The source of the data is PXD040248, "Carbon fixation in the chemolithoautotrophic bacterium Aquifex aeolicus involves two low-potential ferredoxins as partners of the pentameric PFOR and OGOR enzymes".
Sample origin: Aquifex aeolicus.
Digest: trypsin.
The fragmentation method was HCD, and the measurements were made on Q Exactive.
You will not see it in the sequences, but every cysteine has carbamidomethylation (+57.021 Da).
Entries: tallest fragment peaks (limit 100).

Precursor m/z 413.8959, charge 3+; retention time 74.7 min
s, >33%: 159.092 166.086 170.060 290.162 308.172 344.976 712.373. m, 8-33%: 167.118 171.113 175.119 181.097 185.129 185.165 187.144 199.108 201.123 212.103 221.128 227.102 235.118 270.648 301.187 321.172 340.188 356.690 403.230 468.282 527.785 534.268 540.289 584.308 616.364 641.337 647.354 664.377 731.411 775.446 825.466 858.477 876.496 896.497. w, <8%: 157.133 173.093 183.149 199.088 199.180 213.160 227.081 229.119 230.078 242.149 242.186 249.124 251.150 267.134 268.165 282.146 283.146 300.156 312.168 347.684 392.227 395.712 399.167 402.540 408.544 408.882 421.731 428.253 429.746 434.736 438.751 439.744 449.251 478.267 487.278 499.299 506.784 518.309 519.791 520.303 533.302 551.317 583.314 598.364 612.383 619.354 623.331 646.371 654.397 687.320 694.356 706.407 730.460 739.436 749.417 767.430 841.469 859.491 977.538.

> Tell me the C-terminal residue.
Phenylalanine, i.e. F.

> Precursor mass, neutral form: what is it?
Mass (neutral) 1238.666 Da, computed as (m/z − 1.00728) × 3.

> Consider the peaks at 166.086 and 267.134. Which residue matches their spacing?
A gap of 101.048 fits threonine (T), residue mass 101.048.

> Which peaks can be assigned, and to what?
166.086 is y_1, 267.134 is y_2, 706.407 is y_6, 171.113 is b_2, 308.172 is b_3, 534.268 is b_5, 647.354 is b_6, 775.446 is b_7, 487.278 is b_9^2+, 249.124 is y_2-18, 583.314 is y_10-17^2+, 290.162 is b_3-18, 478.267 is b_9-18^2+, 619.354 is a_6, 282.146 is int. PTT-18, 300.156 is int. PTT, 340.188 is int. PEL, 428.253 is int. KPTT, 468.282 is int. PELK

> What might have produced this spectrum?
GIHPELKPTTF [very likely, 95%]

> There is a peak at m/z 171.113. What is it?
The ion observed at m/z 171.113 is b_2. It represents the first 2 residues (GI), charge 1+.